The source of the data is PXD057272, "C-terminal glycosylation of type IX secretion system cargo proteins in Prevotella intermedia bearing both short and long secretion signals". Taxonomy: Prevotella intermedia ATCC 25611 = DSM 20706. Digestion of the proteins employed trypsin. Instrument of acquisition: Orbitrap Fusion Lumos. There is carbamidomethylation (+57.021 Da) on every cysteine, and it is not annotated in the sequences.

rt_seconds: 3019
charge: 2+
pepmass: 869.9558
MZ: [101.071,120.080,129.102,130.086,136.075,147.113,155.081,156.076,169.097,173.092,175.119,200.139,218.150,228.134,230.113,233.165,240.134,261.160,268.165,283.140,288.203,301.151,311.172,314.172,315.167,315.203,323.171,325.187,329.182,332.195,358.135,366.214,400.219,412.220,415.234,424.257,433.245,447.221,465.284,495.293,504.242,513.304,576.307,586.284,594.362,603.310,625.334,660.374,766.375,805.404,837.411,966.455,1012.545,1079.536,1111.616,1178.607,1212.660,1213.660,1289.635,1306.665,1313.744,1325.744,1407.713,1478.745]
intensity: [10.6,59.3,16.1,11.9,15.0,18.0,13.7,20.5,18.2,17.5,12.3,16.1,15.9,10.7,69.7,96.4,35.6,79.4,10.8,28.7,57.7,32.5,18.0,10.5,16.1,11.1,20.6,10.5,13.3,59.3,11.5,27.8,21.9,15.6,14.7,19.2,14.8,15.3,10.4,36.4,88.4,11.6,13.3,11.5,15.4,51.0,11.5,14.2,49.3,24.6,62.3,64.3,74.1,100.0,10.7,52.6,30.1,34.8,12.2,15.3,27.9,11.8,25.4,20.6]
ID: FLATQVIEAYVGDNAK [99%]
Mods: none
Formula: C79H123N19O25
Monoisotopic mass: 1737.8938 Da
Precursor mass error: +1.9 ppm
Explained intensity: 69%
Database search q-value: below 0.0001
Explained peaks:
- y1, 147.113
- y2, 218.150
- y4, 447.221
- y5, 504.242
- y6, 603.310
- y7, 766.375
- y8, 837.411
- y9, 966.455
- y10, 1079.536
- y11, 1178.607
- y12, 1306.665
- y14, 1478.745
- b2, 261.160
- b3, 332.195
- b4, 433.245
- b6, 660.374
- b13, 1407.713
- y1-H2O, 129.102
- y1-NH3, 130.086
- y2-H2O, 200.139
- y3-NH3, 315.167
- y6-NH3, 586.284
- y12-NH3, 1289.635
- b4-H2O, 415.234
- a2, 233.165
- int AT-H2O, 155.081
- int AT, 173.092
- int QV, 228.134
- int TQ, 230.113
- int ATQ-H2O, 283.140
- int ATQ, 301.151
- int TQV-H2O, 311.172
- int IEA, 314.172
- int TQV, 329.182
- int GDNA, 358.135
- int ATQV, 400.219
- Q immonium, 101.071
- F immonium, 120.080
- Y immonium, 136.075